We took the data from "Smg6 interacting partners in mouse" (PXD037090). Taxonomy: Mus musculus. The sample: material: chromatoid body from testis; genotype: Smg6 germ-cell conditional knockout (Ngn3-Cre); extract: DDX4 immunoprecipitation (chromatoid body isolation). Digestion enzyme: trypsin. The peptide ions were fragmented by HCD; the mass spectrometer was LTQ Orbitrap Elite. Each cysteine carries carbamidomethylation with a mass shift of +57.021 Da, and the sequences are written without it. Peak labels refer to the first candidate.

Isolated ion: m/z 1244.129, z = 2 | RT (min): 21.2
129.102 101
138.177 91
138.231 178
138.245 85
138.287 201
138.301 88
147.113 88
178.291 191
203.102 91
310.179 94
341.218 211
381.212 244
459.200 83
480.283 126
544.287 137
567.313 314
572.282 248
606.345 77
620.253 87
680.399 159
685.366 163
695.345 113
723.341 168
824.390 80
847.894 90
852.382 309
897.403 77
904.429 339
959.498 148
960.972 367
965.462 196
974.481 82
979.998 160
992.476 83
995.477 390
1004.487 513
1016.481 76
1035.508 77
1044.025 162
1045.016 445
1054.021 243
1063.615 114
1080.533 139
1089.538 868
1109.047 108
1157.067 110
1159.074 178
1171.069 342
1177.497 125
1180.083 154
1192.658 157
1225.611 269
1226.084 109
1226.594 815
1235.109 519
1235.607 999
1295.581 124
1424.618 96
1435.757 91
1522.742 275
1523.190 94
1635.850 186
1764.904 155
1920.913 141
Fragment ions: precursor-NH3 2+ at 1235.607 | b20 2+ at 1089.538 | precursor-H2O 2+ at 1235.109 | b18 2+ at 1004.487 | b19-H2O 2+ at 1045.016 | b18-H2O 2+ at 995.477 | b17 2+ at 960.972 | b21 2+ at 1171.069 | b16 2+ at 904.429 | y5 at 567.313 | b8 at 852.382 | y3 at 381.212 | b19 2+ at 1054.021 | int(NLL) at 341.218 | b9 at 965.462 | y14 at 1635.850 | y20 2+ at 1159.074 | b7 at 723.341 | y18 2+ at 1044.025 | y17 2+ at 979.998 | y6 at 680.399 | y10 at 1192.658 | y15 at 1764.904 | b17 at 1920.913 | b20-H2O 2+ at 1080.533 | y4 at 480.283 | b12 at 1295.581 | y9 at 1063.615 | a7 at 695.345 | y1-H2O at 129.102 | b13 at 1424.618 | y2 at 310.179 | y12 at 1435.757 | b15 2+ at 847.894 | y1 at 147.113 | a8 at 824.390 | y18-NH3 2+ at 1035.508
Best candidate: AVTEQGHELSNEERNLLSVAYK
Confidence in the match: very high, 99%
Close rivals: -
PTMs: none
Theoretical neutral mass: 2486.2401 Da
Intensity explained: 68%
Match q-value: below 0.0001
Source protein: 14-3-3 protein beta/alpha (Ywhab, Q9CQV8)
Observed mass: 2486.243 Da
Order not fixed by the main ion series: A1-V2, T3-E4, G6-H7, N11-E12, R14-N15